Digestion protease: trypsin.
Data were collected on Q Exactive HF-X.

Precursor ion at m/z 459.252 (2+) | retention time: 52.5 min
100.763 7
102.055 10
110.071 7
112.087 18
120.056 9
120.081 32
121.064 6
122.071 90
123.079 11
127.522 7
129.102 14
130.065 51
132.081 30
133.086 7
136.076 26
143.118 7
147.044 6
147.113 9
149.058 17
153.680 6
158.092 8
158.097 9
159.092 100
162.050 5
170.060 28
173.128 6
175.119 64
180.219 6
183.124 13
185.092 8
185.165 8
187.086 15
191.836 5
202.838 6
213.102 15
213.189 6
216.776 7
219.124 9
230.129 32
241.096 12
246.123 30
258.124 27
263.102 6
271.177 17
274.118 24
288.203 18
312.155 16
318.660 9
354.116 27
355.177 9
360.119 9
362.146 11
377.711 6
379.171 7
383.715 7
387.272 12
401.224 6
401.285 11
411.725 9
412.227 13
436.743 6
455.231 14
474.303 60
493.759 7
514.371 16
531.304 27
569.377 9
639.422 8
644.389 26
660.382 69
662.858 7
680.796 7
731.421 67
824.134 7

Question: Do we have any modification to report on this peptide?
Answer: No modification to report.

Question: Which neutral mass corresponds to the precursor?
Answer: M = (m/z − 1.00728) × 2 = 916.489 Da.

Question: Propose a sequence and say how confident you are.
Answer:
- WAWSVLR (0.99)

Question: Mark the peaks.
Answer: y_1 at 175.119; y_2 at 288.203; y_3 at 387.272; y_4 at 474.303; y_5 at 660.382; y_6 at 731.421; b_2 at 258.124; y_1-NH3 at 158.092; y_2-NH3 at 271.177; a_2 at 230.129; immonium R-NH3 at 112.087; immonium W at 159.092

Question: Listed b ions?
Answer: b2.

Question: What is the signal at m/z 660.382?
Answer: The annotation at m/z 660.382 is y_5, which stands for the last 5 residues (WSVLR), charge 1+.

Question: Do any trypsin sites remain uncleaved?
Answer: It has none.